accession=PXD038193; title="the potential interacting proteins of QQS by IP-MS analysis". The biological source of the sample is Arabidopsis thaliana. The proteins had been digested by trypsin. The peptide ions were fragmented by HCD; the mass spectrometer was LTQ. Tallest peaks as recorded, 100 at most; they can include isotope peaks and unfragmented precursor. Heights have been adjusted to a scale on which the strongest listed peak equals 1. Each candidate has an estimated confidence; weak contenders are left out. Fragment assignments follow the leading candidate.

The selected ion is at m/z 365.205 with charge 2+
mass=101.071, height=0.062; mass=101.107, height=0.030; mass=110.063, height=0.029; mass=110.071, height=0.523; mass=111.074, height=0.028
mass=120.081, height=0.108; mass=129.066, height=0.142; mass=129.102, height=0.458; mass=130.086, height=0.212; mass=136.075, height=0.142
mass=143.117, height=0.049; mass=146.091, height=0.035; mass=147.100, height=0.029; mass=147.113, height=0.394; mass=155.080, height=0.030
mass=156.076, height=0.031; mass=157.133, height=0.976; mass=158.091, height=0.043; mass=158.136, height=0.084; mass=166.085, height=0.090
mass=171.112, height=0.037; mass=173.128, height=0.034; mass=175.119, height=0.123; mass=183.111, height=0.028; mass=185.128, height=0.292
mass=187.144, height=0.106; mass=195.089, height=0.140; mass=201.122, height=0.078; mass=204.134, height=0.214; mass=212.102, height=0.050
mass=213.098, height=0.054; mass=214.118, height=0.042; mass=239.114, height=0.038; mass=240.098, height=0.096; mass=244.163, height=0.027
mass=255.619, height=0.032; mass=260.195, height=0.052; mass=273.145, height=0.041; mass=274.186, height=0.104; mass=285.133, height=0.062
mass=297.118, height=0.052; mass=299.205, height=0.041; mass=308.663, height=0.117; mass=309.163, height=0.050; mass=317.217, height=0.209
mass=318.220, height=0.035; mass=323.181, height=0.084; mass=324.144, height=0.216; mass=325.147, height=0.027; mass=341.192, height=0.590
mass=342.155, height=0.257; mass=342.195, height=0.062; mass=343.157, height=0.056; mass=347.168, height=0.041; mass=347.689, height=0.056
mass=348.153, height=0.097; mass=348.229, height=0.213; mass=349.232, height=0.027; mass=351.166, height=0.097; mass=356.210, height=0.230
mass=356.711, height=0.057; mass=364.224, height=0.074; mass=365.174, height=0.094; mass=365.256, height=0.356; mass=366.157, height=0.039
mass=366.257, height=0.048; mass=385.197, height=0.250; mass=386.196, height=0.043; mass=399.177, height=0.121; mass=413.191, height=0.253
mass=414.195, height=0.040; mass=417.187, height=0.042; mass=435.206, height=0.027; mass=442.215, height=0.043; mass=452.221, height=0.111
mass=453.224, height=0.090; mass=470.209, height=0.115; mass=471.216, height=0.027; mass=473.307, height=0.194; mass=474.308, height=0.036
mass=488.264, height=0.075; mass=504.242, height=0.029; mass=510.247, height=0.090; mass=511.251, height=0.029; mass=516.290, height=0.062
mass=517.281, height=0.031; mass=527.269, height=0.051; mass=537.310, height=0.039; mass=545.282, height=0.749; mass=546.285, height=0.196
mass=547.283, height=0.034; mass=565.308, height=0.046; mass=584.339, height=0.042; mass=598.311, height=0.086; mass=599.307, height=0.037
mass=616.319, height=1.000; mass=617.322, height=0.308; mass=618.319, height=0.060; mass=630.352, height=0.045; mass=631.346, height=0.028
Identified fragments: {"101.071": "int(AG-CO)", "101.107": "imm K", "110.071": "imm H", "111.074": "imm H+i", "120.081": "imm F", "129.066": "int(AG)", "129.102": "y1-H2O", "130.086": "y1-NH3", "147.113": "y1", "157.133": "a2", "158.136": "a2+i", "185.128": "b2", "195.089": "int(HG)", "204.134": "y2", "273.145": "y5(2+)", "285.133": "int(FH)", "308.663": "y6(2+)", "309.163": "y6(2+)+i", "323.181": "y3-H2O", "341.192": "y3", "342.155": "int(GFH)", "342.195": "y3+i", "343.157": "int(GFH)+i", "399.177": "int(GFHG)", "413.191": "int(AGFH)", "414.195": "int(AGFH)+i", "488.264": "y4", "545.282": "y5", "546.285": "y5+i", "547.283": "y5+2i", "616.319": "y6", "617.322": "y6+i"}
Putative peptide: LAGFHGK (confidence 0.98)
Theoretical neutral mass: 728.3970 Da
Cleavages seen: 6 of 6
Observed mass: 728.395 Da
Residues whose order the peaks leave open: none